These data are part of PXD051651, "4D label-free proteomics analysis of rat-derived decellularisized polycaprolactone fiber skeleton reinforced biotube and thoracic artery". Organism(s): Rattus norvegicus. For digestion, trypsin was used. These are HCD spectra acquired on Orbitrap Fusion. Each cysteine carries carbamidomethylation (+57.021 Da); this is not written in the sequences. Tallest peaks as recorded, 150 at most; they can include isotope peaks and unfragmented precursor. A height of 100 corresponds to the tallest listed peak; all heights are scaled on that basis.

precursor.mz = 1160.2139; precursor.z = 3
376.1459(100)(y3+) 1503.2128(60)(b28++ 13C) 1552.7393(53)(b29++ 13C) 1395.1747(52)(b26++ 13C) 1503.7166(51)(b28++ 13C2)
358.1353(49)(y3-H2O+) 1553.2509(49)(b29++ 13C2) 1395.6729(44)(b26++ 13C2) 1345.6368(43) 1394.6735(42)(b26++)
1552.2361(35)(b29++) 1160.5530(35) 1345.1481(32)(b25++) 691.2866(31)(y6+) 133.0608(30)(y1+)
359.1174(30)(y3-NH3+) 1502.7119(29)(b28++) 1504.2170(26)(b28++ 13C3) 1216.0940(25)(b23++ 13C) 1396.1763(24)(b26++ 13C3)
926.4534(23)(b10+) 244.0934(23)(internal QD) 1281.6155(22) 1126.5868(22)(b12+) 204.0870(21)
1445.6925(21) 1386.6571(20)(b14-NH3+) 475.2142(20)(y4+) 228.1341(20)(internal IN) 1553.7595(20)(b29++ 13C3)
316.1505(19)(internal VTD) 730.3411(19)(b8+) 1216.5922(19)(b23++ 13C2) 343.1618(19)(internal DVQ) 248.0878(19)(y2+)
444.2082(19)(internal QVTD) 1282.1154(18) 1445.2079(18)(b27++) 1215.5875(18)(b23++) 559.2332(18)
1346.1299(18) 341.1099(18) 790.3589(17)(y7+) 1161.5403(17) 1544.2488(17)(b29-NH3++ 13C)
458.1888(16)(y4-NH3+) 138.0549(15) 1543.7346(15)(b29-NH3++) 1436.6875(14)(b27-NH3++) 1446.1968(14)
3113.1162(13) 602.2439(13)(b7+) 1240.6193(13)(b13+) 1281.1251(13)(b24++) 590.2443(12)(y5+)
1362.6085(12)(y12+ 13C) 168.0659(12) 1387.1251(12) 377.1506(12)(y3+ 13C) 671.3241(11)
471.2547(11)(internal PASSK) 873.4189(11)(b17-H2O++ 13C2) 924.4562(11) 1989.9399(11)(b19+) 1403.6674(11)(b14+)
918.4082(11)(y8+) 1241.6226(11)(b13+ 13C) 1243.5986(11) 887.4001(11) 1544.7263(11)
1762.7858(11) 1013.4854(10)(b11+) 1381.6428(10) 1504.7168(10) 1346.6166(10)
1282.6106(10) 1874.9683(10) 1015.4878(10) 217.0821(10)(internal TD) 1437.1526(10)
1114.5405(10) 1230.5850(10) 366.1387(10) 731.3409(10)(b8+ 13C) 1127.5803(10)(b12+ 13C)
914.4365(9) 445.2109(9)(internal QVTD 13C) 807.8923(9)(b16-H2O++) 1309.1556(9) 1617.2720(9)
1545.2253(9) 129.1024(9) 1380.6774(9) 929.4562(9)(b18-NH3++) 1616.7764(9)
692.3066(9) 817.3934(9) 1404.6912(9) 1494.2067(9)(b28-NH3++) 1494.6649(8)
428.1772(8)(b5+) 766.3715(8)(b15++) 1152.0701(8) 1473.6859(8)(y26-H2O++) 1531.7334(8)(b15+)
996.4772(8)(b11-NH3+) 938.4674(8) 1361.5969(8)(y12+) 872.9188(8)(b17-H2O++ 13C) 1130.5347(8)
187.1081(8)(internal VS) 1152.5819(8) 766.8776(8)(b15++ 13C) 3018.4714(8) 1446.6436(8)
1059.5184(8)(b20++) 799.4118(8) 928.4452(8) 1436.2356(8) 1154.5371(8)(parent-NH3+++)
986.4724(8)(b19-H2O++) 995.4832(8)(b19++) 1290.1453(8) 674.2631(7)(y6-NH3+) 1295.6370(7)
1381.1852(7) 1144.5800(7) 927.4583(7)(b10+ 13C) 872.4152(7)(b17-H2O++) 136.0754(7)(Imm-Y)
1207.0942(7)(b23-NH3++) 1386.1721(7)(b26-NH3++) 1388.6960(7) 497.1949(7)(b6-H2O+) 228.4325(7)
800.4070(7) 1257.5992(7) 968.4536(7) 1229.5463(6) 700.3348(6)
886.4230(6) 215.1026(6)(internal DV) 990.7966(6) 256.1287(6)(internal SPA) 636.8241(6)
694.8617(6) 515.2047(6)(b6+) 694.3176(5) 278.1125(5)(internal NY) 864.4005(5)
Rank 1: GDSPASSKPVSINYQTEIDKPSQMQVTDVQDN
P(correct): 99%
Mass error: -0.2 ppm | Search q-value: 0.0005 | Protein: Fibronectin (Fn1, P04937) | Specificity: one end was not made by the enzyme